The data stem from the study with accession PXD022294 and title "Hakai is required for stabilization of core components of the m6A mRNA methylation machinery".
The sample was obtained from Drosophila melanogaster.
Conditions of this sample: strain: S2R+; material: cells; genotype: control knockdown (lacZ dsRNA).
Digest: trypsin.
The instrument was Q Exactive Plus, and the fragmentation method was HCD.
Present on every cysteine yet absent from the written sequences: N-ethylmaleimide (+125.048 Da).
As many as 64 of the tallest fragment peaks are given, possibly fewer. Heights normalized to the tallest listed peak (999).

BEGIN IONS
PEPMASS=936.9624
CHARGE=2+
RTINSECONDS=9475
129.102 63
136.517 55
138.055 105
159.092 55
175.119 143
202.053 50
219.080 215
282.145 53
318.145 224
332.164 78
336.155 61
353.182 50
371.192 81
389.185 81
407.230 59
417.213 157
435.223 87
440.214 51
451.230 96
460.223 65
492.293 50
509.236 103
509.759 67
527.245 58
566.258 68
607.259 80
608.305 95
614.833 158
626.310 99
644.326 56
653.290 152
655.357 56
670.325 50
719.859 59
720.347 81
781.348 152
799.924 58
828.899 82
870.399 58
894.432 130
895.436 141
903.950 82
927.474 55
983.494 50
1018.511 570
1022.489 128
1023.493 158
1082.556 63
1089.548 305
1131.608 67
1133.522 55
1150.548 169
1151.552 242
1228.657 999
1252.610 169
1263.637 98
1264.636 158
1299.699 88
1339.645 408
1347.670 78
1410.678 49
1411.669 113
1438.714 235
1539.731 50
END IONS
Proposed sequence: FSTVVSYAPHEYGFLR
Assignment confidence: probable, 90%
Modified residues: none; Formula: C89H125N21O24; Mass error: -5.5 ppm; Explained intensity: 30%; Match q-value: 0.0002
Peak labels:
- y1, 175.119
- b3-H2O, 318.145
- b3, 336.155
- a4, 407.230
- b4-H2O, 417.213
- b4, 435.223
- y4, 492.293
- y8(2+), 509.759
- y5, 655.357
- y11(2+), 670.325
- y12(2+), 719.859
- y8, 1018.511
- y10, 1252.610
- y11, 1339.645
- y12, 1438.714
Likely interfering peptide: AM[Oxidation]LQM[Oxidation]IQQLQSDFER (2+, m/z 935.44): b2 219.080, b3 332.164, y3 451.230, b4 460.223, y4 566.258, b5 607.259, y5 653.290, b6 720.347, y6 781.348, y7 894.432, y8 1022.489, b9 1089.548, y9 1150.548, y10 1263.637